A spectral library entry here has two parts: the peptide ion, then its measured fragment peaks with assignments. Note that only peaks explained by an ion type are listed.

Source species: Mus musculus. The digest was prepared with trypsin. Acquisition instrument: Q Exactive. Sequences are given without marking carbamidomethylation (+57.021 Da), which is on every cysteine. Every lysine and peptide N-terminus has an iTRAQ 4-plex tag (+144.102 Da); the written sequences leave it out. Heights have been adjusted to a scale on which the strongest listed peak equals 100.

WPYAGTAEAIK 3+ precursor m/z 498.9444
(102.06) 7 [immonium E]
(136.08) 9 [immonium Y]
(145.10) 3 [int. TA-CO]
(145.11) 17 [cleaved tag]
(155.08) 5 [int. TA-H2O]
(173.09) 10 [int. TA]
(183.08) 2 [int. AE-H2O]
(201.09) 12 [int. AE]
(233.13) 5 [int. PY-CO]
(261.12) 4 [int. PY]
(272.12) 3 [int. AEA]
(291.21) 100 [y(1)]
(303.19) 5 [a(1)]
(331.19) 43 [b(1)]
(332.16) 3 [int. PYA]
(389.18) 2 [int. PYAG]
(404.30) 54 [y(2)]
(428.24) 6 [b(2)]
(475.34) 46 [y(3)]
(563.31) 7 [a(3)]
(586.37) 16 [y(4)-H2O]
(591.30) 36 [b(3)]
(604.38) 21 [y(4)]
(634.35) 3 [a(4)]
(662.34) 20 [b(4)]
(675.42) 8 [y(5)]
(719.36) 23 [b(5)]
(802.40) 26 [b(6)-H2O]
(820.41) 7 [b(6)]
(873.44) 4 [b(7)-H2O]
(891.45) 4 [b(7)]
(1020.49) 2 [b(8)]
Reliability: 0.99

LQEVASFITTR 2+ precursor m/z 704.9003
(101.07) 11 [immonium Q]
(120.08) 43 [immonium F]
(145.11) 94 [cleaved tag]
(158.09) 18 [y(1)-NH3]
(175.12) 100 [y(1)]
(230.20) 31 [a(1)]
(258.19) 47 [b(1)]
(276.17) 10 [y(2)]
(360.19) 18 [y(3)-NH3]
(377.21) 15 [y(3)]
(386.25) 26 [b(2)]
(487.30) 15 [a(3)]
(490.30) 9 [y(4)]
(515.29) 65 [b(3)]
(586.37) 9 [a(4)]
(614.36) 25 [b(4)]
(637.36) 10 [y(5)]
(685.40) 18 [b(5)]
(696.39) 11 [p-NH3(2+)]
(724.40) 27 [y(6)]
(754.42) 14 [b(6)-H2O]
(795.44) 65 [y(7)]
(894.51) 62 [y(8)]
(901.49) 12 [b(7)-H2O]
(1005.53) 10 [y(9)-H2O]
(1023.55) 60 [y(9)]
(1133.59) 19 [y(10)-H2O]
(1134.58) 22 [y(10)-NH3]
(1151.60) 95 [y(10)]
Reliability: 0.99

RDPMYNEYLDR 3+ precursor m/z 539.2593
(102.06) 7 [immonium E]
(136.08) 100 [immonium Y]
(145.11) 21 [cleaved tag]
(158.09) 13 [y(1)-NH3]
(175.12) 78 [y(1)]
(208.62) 28 [b(2)(2+)]
(244.09) 7 [int. NE]
(257.15) 22 [b(3)(2+)]
(273.12) 11 [y(2)-NH3]
(290.15) 11 [y(2)]
(322.67) 24 [b(4)(2+)]
(399.21) 10 [b(2)-NH3]
(403.23) 26 [y(3)]
(404.20) 7 [b(5)(2+)]
(416.24) 30 [b(2)]
(461.22) 15 [b(6)(2+)]
(525.74) 9 [b(7)(2+)]
(566.29) 36 [y(4)]
(616.34) 26 [a(4)]
(627.30) 9 [b(4)-NH3]
(644.33) 36 [b(4)]
(677.32) 10 [y(5)-H2O]
(695.34) 19 [y(5)]
(779.40) 13 [a(5)]
(792.35) 11 [y(6)-NH3]
(807.40) 9 [b(5)]
(809.38) 30 [y(6)]
(921.44) 10 [b(6)]
(972.44) 15 [y(7)]
(1200.54) 7 [y(9)]
Reliability: 0.99

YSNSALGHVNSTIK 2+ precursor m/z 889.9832
(110.07) 20 [immonium H]
(145.11) 42 [cleaved tag]
(291.21) 100 [y(1)]
(308.17) 24 [b(1)]
(404.30) 39 [y(2)]
(505.35) 11 [y(3)]
(509.24) 12 [b(3)]
(578.27) 18 [b(4)-H2O]
(592.38) 18 [y(4)]
(596.28) 32 [b(4)]
(649.31) 24 [b(5)-H2O]
(667.32) 25 [b(5)]
(706.42) 34 [y(5)]
(780.40) 12 [b(6)]
(805.49) 19 [y(6)]
(837.42) 22 [b(7)]
(999.58) 16 [y(8)]
Reliability: 0.99

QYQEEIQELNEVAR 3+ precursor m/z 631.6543
(101.07) 17 [immonium Q]
(102.06) 18 [immonium E]
(136.08) 30 [immonium Y]
(145.11) 87 [cleaved tag]
(158.09) 21 [y(1)-NH3]
(175.12) 100 [y(1)]
(245.17) 14 [a(1)]
(246.16) 46 [y(2)]
(273.17) 68 [b(1)]
(345.23) 22 [y(3)]
(436.23) 15 [b(2)]
(474.27) 12 [y(4)]
(564.29) 38 [b(3)]
(588.31) 63 [y(5)]
(693.33) 59 [b(4)]
(701.40) 46 [y(6)]
(822.38) 95 [b(5)]
(830.44) 49 [y(7)]
(935.46) 16 [b(6)]
(941.47) 25 [y(8)-NH3]
(958.49) 33 [y(8)]
Reliability: 0.99